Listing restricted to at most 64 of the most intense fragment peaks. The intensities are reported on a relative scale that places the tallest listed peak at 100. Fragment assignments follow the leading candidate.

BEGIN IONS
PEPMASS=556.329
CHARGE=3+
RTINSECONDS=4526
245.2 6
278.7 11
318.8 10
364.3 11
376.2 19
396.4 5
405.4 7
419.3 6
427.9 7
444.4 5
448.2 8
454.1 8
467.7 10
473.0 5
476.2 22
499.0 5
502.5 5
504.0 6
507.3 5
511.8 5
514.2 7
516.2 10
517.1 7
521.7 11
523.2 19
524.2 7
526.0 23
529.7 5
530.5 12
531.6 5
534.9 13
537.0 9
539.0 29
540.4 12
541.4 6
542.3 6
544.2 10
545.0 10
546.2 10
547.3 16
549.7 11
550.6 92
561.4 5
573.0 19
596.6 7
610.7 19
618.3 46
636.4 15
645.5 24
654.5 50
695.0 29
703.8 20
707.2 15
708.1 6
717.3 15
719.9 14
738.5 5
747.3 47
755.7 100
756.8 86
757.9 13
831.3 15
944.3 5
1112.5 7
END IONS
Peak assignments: y1 = 376.2, y2 = 523.2, y3 = 636.4, y3^2+ = 318.8, b4^2+ = 364.3, b5^2+ = 444.4, b6^2+ = 473.0, b7^2+ = 516.2, b8^2+ = 573.0, y3-18 = 618.3, b7-18^2+ = 507.3, precursor-18^3+ = 550.6, y2 M+1 = 524.2
Leading candidate: (tmt)-RLVEC(cam)GSLFK(tmt)
Confidence in the match: very strong, 99%
Mods: a TMT 6/10/11-plex tag on the N-terminus, carbamidomethylation on C5 and a TMT 6/10/11-plex tag on K10
Calculated monoisotopic mass: 1665.9642 Da
Explained intensity: 25%
Backbone bonds with an ion: 6 of 9
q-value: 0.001
Protein: Plexin-B2 (Plxnb2, B2RXS4)
Protein positions: 108-117
Taxon: Mus musculus

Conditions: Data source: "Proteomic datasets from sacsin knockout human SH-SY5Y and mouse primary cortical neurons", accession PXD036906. The sample derives from Mus musculus. Peptides were produced with trypsin as the protease. The experiment used CID for fragmentation. Expect fragment mass errors of up to 0.5 m/z.